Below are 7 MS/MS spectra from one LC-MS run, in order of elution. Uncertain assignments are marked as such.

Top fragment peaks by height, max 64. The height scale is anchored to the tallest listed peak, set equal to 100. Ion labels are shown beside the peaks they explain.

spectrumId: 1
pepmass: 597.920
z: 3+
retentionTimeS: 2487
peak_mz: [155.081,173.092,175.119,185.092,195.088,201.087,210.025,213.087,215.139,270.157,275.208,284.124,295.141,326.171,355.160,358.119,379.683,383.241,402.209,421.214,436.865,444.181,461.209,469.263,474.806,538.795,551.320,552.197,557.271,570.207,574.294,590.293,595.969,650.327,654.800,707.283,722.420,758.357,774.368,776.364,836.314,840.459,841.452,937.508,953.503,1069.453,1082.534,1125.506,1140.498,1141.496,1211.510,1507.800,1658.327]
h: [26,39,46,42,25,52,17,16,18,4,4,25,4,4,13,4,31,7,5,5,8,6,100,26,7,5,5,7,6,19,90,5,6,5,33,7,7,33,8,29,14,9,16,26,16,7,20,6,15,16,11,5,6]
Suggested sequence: unknown

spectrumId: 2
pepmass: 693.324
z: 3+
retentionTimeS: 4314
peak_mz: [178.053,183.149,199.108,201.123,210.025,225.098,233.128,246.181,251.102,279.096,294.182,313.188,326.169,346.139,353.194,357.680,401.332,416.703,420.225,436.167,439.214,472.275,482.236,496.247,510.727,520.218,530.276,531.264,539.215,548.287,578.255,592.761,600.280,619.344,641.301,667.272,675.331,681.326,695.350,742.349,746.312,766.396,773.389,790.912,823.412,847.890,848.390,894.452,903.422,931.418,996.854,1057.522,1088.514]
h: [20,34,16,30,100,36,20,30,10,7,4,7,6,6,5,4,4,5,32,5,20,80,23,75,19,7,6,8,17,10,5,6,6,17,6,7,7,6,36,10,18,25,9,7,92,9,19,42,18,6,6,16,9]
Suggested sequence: none found

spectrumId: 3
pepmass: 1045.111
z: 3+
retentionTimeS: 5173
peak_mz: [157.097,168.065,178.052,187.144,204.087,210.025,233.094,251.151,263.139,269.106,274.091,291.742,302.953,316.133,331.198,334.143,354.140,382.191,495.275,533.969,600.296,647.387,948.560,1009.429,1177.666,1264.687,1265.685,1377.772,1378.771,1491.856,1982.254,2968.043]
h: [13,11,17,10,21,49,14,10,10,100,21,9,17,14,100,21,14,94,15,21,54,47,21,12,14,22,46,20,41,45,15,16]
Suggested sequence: not identified

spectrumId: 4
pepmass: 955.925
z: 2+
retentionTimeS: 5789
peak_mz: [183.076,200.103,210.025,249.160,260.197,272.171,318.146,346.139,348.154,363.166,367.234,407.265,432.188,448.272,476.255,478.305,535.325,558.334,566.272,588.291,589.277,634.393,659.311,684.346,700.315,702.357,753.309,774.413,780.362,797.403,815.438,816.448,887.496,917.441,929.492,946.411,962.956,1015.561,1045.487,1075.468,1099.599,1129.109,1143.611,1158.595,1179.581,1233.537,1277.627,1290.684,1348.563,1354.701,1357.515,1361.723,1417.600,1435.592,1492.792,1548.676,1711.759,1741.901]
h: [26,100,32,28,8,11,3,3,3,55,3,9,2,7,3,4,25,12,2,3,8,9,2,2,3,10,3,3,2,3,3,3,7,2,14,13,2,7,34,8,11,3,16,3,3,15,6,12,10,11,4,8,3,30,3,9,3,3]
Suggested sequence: no confident match

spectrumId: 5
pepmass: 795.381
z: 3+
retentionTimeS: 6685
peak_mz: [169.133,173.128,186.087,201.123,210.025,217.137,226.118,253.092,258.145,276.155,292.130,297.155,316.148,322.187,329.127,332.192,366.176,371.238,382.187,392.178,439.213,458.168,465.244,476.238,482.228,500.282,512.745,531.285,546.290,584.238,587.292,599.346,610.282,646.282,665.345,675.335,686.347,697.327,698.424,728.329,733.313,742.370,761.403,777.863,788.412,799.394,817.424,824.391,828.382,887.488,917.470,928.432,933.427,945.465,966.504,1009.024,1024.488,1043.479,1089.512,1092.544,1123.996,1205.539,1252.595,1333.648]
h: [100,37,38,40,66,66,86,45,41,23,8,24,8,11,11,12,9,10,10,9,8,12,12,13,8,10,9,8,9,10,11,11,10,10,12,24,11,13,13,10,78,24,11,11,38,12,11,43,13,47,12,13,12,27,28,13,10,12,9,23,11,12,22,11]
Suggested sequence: no reliable match
Seems to contain ions of: WHLVEISSQGDFVVLEVDGQK, charge 3, m/z 795.74; its peaks: y3 332.192, y5 546.290, b5 665.345, y6 675.335, y7 788.412, y8 887.488, b11 1252.595

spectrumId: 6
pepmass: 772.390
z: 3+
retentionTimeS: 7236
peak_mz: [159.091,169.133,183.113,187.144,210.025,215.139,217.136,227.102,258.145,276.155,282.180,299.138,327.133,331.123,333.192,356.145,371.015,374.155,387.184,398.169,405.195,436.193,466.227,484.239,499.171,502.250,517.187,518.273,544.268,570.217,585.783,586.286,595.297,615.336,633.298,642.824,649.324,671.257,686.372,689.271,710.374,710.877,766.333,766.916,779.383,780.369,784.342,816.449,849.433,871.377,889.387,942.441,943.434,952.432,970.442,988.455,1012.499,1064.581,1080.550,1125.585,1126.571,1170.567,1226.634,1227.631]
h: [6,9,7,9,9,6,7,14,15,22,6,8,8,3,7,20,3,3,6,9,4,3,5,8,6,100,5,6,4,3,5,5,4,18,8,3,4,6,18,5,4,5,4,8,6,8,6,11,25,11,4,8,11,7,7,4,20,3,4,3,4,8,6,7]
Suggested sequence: no peptide assigned

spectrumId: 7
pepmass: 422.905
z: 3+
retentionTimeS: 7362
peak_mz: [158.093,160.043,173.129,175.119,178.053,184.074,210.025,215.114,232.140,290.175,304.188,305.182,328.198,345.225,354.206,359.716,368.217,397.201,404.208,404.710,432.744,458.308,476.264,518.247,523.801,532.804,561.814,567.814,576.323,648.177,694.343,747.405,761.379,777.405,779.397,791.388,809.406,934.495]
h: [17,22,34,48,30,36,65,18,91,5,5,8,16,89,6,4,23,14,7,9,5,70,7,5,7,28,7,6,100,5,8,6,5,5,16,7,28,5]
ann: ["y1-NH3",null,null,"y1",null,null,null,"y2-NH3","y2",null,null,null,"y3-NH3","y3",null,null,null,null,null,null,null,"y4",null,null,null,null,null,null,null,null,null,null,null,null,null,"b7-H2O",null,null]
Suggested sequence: HPFAIENIIGR
P(correct): 75%
Alternatives: anything else, probability 25%

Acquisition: This sample is of Salmo salar origin. Recorded for this sample: material: blood plasma. The peptides result from digestion with trypsin. The instrument was Q Exactive.